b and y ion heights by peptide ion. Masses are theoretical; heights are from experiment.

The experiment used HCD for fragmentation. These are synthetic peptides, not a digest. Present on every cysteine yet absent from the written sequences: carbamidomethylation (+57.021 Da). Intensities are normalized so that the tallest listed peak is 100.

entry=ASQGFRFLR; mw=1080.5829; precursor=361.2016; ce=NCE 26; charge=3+
Product m/z	height %	ion
505.780	100	y8 2+
462.264	62	y7 2+
398.235	29	y6 2+
159.076	6	b2
175.119	5	y1
435.271	3	y3
369.724	2	y5 2+
296.190	1	y4 2+
288.203	1	y2
795.462	1	y6
//

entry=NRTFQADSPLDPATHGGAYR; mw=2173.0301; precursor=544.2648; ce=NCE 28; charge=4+
Product m/z	height %	ion
627.815	100	y12 2+
465.233	91	y9 2+
418.879	69	y12 3+
522.747	42	y10 2+
523.262	37	y5
671.331	37	y13 2+
647.326	37	b5
579.289	31	y11 2+
519.267	29	b4
671.823	24	b12 2+
324.167	23	b5 2+
929.459	23	y9
728.844	19	y14 2+
833.390	19	b7
920.422	19	b8
718.363	17	b6
447.890	15	y13 3+
466.241	13	y4
660.321	12	y6
460.715	11	b8 2+
764.363	10	y15 2+
271.151	9	b2
359.685	9	b6 2+
687.336	7	y19 3+
417.199	7	b7 2+
486.232	6	y14 3+
372.199	5	b3
1044.486	5	y10
330.664	5	y6 2+
761.369	4	y7
310.491	4	y9 3+
381.188	4	y7 2+
832.406	3	y8
175.119	3	y1
416.707	3	y8 2+
//

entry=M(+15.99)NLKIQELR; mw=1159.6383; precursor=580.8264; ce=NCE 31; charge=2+
Product m/z	height %	ion
658.388	100	y5
786.483	87	y6
288.203	57	y2
545.304	54	y4
262.086	50	b2
375.170	39	b3
899.567	35	y7
175.119	21	y1
507.309	14	y8 2+
873.450	13	b7
417.246	12	y3
450.287	10	y7 2+
393.745	9	y6 2+
1013.610	9	y8
616.349	9	b5
503.265	5	b4
744.407	2	b6
986.534	1	b8
//

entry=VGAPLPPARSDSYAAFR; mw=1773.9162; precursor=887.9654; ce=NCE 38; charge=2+
Product m/z	height %	ion
714.357	100	y6
175.119	99	y1
1061.574	56	b11
669.333	49	y12 2+
325.187	45	b4
228.134	38	b3
157.097	32	b2
916.416	26	y8
774.402	24	y14 2+
438.271	11	b5
322.187	8	y2
464.262	6	y4
829.384	5	y7
620.807	4	y11 2+
//

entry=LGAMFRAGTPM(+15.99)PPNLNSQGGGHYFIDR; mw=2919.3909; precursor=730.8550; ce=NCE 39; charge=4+
Product m/z	height %	ion
175.119	100	y1
713.362	68	y5
171.113	68	b2
550.298	56	y4
1021.485	53	y9
886.429	50	y16 2+
886.435	50	b17 2+
905.466	45	b9
242.150	41	b3
1236.576	28	y11
1350.619	26	y12
1149.544	25	y10
1149.554	25	b11
403.230	24	y3
290.146	19	y2
837.903	18	y15 2+
591.289	17	y16 3+
964.464	17	y8
850.421	14	y6
511.246	14	y9 2+
425.714	13	y6 2+
907.442	13	y7
804.419	13	b8
789.376	11	y14 2+
732.355	11	y13 2+
1463.703	10	y13
618.791	10	y11 2+
675.813	9	y12 2+
558.938	7	y15 3+
1577.745	6	y14
1002.519	6	b10
747.397	5	b7
454.225	5	y7 2+
373.190	4	b4
520.259	4	b5
501.763	3	b10 2+
453.237	3	b9 2+
//

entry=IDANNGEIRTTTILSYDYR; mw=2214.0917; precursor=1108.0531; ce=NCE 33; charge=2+
Product m/z	height %	ion
338.182	100	y2
993.998	60	y17 2+
175.119	9	y1
751.404	6	y12 2+
816.389	5	y6
1232.616	4	y10
229.118	2	b2
1877.924	2	b17
703.305	2	y5
1399.718	1	b13
901.458	1	y15 2+
1084.538	1	b10
844.436	1	y14 2+
453.209	1	y3
//

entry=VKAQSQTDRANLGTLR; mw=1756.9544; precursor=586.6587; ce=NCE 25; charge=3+
Product m/z	height %	ion
765.903	100	y14 2+
228.171	18	b2
730.384	15	y13 2+
666.355	15	y12 2+
450.772	6	y8 2+
622.839	4	y11 2+
299.208	4	b3
829.950	4	y15 2+
558.810	3	y10 2+
175.119	2	y1
446.272	1	y4
508.286	1	y9 2+
427.266	1	b4
600.310	1	b11 2+
656.852	1	b12 2+
543.289	1	b10 2+
507.770	1	b9 2+
735.887	1	b14 2+
744.436	1	y7
858.432	1	b8
792.429	1	b15 2+
673.399	1	y6
514.298	1	b5
743.405	1	b7
685.363	1	b13 2+
642.357	1	b6
389.251	1	y3
288.203	1	y2
//

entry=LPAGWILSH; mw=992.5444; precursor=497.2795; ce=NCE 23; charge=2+
Product m/z	height %	ion
440.737	100	y8 2+
783.415	23	y7
156.077	11	y1
211.144	11	b2
712.378	10	y6
880.468	10	y8
469.277	6	y4
282.181	5	b3
356.193	5	y3
243.109	5	y2
655.356	4	y5
838.482	4	b8
525.282	3	b5
638.366	3	b6
751.450	2	b7
339.203	2	b4
392.211	1	y7 2+
328.182	1	y5 2+
//

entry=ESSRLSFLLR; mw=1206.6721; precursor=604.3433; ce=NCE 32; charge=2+
Product m/z	height %	ion
175.119	100	y1
539.822	80	y9 2+
920.484	58	b8
635.388	56	y5
748.472	45	y6
1033.568	40	b9
807.400	25	b7
548.355	18	y4
460.215	15	b4
288.203	11	y2
401.287	10	y3
496.306	6	y8 2+
660.331	6	b6
452.790	5	y7 2+
217.082	5	b2
573.299	5	b5
//

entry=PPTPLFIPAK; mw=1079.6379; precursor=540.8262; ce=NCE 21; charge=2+
Product m/z	height %	ion
766.450	100	b7
492.300	92	y9 2+
315.203	78	y3
785.492	57	y7
934.540	50	b9
983.592	34	y9
147.113	27	y1
296.160	26	b3
886.540	24	y8
443.773	22	y8 2+
653.366	14	b6
393.250	6	y7 2+
//

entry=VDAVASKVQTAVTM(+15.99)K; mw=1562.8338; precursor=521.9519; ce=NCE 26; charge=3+
Product m/z	height %	ion
590.324	100	y11 2+
675.376	74	y13 2+
732.890	49	y14 2+
215.103	40	b2
639.858	40	y12 2+
286.140	34	b3
554.805	21	y10 2+
666.349	11	y6
893.476	9	y8
794.408	7	y7
395.196	7	y3
511.289	6	y9 2+
385.208	6	b4
494.264	5	y4
565.301	4	y5
294.148	2	y2
147.113	2	y1
1108.603	2	y10
1021.571	2	y9
456.245	1	b5
1179.640	1	y11
671.372	1	b7
770.441	1	b8
1070.584	1	b11
397.707	1	y7 2+
//

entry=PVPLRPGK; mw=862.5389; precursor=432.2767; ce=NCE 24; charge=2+
Product m/z	height %	ion
667.425	100	y6
334.216	42	y6 2+
197.128	32	b2
147.113	3	y1
766.493	2	y7
383.750	2	y7 2+
570.372	1	y5
457.288	1	y4
301.187	1	y3
563.366	1	b5
//

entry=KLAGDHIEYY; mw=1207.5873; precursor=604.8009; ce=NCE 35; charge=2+
Product m/z	height %	ion
182.081	100	y1
432.732	62	b8 2+
622.331	62	b6
345.145	44	y2
864.457	34	b8
311.669	23	b6 2+
735.415	20	b7
368.211	14	b7 2+
242.186	12	b2
514.264	11	b9 2+
967.416	11	y8
1080.500	8	y9
485.272	8	b5
313.223	3	b3
724.330	3	y5
//